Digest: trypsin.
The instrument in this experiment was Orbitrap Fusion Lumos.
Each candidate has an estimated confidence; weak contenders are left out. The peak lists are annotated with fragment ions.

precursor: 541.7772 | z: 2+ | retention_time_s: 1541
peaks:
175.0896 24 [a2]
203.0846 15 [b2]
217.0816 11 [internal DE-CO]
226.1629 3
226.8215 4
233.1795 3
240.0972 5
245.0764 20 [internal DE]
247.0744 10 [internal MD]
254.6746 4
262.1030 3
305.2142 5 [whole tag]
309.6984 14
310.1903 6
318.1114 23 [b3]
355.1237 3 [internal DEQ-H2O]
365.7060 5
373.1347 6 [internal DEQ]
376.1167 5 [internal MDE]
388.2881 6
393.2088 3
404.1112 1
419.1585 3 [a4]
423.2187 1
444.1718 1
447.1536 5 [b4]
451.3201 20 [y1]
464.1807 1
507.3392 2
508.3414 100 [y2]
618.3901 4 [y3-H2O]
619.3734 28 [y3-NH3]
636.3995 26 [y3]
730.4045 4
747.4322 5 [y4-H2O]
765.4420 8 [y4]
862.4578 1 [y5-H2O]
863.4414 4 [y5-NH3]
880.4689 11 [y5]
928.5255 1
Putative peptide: AMDEQGK[TMTpro]
Confidence in the match: very high
Modifications: a TMTpro tag on K7; Error: -0.0 ppm; Bonds covered: 5 of 6; Neutral mass: 1081.540 Da; Residues whose order the peaks leave open: A1-M2